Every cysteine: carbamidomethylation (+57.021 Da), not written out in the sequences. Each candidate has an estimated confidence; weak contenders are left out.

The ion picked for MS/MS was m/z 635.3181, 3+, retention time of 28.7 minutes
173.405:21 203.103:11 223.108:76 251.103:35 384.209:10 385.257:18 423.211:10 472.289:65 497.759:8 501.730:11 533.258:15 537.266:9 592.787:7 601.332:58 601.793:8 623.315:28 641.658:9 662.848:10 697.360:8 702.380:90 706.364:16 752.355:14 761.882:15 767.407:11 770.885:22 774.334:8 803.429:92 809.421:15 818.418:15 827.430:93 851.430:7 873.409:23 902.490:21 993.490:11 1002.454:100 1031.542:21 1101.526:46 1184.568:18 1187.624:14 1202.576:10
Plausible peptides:
1. SYLQ[+0.9840]SHGVEVTTESPLR	high
Modifications: deamidation on Q4
Chemical formula: C82H130N22O30
Monoisotopic mass: 1902.9323 Da
Matched intensity: 85%
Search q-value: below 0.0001
Protein match: Pseudomonalisin (pcp4, A0A0D8FTV2)
Residues: 43-59
Taxon: Ferrimicrobium acidiphilum
Precursor neutral mass: 1902.932 Da
Residues whose order the peaks leave open: S1-Y2, P15-R17
Assignments: 203.103: int TT | 223.108: a2 | 251.103: b2 | 385.257: y3 | 472.289: y4 | 501.730: b9^2 | 592.787: b11-18^2 | 601.332: y5 | 601.793: b11^2 | 662.848: y12^2 | 697.360: y13-18^2 | 702.380: y6 | 706.364: y13^2 | 761.882: y14-18^2 | 770.885: y14^2 | 774.334: b7 | 803.429: y7 | 818.418: y15-18^2 | 827.430: y15^2 | 873.409: b8 | 902.490: y8 | 1002.454: b9 | 1031.542: y9 | 1101.526: b10 | 1184.568: b11-18 | 1187.624: y11 | 1202.576: b11

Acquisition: The sample was prepared from Ferrimicrobium acidiphilum DSM 19497. Sample conditions: strain: DSM 19497; material: cells. The proteins were cleaved with trypsin. Instrument: Orbitrap Fusion (fragmentation by HCD).